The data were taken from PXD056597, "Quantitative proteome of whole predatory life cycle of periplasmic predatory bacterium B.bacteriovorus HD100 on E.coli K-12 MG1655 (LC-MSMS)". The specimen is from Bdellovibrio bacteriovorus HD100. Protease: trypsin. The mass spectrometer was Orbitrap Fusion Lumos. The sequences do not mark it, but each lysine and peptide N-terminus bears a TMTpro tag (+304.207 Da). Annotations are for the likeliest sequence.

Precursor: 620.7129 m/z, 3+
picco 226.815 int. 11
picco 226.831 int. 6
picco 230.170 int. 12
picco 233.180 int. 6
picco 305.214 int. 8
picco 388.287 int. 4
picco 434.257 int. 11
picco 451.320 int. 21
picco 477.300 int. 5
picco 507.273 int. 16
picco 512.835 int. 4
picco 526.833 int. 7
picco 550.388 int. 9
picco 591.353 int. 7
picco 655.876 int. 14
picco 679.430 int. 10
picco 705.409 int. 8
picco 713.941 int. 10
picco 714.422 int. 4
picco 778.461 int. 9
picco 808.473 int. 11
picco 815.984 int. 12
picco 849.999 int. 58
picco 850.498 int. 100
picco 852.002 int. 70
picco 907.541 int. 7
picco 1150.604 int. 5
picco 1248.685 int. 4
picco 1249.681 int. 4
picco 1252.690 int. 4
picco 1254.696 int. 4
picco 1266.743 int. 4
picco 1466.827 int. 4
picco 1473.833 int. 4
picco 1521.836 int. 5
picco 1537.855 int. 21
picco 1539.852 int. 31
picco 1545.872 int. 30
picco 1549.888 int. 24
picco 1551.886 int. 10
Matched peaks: 451.320 (y1), 550.388 (y2), 679.430 (y3), 808.473 (y4), 907.541 (y5), 713.941 (y7++), 434.257 (b1), 477.300 (b3++), 526.833 (b4++), 591.353 (b5++), 655.876 (b6++), 705.409 (b7++), 305.214 (cleaved tag)
Match: ESKVEEVK
Confidence: 0.99
Modifications: only the fixed ones
Chemical formula: C64[13C]21H145N13[15N]6O25
Precursor mass error: -0.9 ppm
Intensity explained: 22%
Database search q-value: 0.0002
Protein: Uncharacterized protein (Bd2456, Q6MKE2)
Protein positions: 296-303
Protein's organism: Bdellovibrio bacteriovorus
Measured neutral mass: 1859.117 Da
Order not fixed by the main ion series: S2-K3